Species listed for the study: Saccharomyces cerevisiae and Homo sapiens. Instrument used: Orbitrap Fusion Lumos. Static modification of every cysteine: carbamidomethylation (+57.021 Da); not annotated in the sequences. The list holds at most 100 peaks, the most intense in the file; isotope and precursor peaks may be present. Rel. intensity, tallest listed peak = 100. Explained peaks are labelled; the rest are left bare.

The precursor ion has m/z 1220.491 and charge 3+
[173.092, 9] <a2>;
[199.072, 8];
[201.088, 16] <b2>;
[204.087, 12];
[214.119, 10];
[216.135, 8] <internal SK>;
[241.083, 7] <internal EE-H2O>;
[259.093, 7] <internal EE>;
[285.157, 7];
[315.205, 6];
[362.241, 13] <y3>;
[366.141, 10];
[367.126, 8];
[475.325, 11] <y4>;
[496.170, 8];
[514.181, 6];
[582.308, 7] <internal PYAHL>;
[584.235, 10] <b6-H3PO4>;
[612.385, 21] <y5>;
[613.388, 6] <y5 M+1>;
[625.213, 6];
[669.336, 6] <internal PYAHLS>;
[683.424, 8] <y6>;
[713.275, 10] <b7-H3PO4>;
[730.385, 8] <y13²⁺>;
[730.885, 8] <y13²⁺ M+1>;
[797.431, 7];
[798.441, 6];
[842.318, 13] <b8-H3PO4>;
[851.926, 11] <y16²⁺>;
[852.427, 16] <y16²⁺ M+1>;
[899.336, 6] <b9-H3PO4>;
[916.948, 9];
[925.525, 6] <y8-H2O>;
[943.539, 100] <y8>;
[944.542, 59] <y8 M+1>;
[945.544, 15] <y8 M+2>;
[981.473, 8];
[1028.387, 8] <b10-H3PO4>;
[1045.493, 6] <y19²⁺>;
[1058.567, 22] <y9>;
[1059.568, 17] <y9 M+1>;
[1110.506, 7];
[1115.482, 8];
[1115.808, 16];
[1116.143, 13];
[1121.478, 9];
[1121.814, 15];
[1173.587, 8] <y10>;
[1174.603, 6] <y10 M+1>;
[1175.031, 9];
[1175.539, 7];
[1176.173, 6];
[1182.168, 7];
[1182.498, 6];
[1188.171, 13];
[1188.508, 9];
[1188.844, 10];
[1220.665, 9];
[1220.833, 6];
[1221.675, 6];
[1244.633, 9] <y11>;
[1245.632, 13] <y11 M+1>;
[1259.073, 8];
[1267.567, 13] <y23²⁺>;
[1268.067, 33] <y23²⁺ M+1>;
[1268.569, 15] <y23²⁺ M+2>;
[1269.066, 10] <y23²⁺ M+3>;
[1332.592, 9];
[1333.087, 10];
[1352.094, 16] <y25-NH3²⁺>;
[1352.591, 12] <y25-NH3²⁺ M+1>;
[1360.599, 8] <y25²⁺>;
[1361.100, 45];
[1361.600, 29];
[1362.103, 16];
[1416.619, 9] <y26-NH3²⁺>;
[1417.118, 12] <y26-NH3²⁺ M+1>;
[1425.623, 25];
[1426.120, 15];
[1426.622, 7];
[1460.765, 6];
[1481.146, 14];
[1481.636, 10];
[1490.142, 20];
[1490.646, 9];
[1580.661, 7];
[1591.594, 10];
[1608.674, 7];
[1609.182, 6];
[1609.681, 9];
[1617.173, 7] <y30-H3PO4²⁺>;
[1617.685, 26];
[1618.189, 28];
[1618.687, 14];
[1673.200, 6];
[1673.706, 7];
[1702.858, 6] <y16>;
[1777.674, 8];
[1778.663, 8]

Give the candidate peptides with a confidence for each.
AEQGS(ph)EEEGEGEEEEEEGGESKADDPYAHLSKK [99%]

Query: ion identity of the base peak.
Identity of m/z 943.539: y8 - the last 8 residues (PYAHLSKK), charge 1+.